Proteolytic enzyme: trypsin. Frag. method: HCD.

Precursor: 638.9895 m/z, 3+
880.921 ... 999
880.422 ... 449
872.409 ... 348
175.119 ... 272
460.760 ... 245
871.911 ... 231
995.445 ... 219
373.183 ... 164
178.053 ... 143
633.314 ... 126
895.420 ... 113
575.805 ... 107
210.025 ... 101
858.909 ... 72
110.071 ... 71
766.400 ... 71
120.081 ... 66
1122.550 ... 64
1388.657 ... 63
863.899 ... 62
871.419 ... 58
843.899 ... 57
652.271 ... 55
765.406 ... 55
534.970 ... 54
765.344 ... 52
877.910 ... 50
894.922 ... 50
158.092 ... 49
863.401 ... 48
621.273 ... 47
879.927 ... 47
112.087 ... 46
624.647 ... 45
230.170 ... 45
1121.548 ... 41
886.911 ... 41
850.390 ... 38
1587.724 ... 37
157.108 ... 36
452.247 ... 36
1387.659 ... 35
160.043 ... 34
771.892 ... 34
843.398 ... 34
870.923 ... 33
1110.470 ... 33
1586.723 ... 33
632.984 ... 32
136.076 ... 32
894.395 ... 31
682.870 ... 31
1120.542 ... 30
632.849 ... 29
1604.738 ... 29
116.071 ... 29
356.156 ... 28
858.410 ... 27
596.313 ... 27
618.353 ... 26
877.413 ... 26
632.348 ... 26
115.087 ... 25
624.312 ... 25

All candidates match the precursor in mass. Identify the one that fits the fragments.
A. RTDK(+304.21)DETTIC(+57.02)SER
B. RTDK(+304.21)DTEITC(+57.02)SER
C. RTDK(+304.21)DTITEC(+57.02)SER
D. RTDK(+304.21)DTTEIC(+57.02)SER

B = RTDK(+304.21)DTEITC(+57.02)SER.

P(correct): 0.99
Labelled peaks:
| m/z | ion |
|---|---|
| 175.119 | y1 +R |
| 652.271 | y5 |
| 894.395 | y7 +EI |
| 995.445 | y8 +T |
| 1110.470 | y9 +D |
| 771.892 | y10(2+) +K(+304.21) |
| 879.927 | y12(2+) +TD |
| 373.183 | b3 +RTD |
| 460.760 | b5(2+) +K(+304.21)D |
| 575.805 | b7(2+) +TE |
| 632.348 | b8(2+) +I |
| 682.870 | b9(2+) +T |
| 870.923 | b12(2+) +C(+57.02)SE |
| 157.108 | y1-H2O |
| 158.092 | y1-NH3 |
| 871.419 | y12-NH3(2+) |
| 356.156 | b3-NH3 |
| 452.247 | b5-NH3(2+) |
| 632.984 | precursor-H2O(3+) |
| 633.314 | precursor-NH3(3+) |
| 112.087 | imm R-NH3 |
| 632.849 | b8(2+)+i |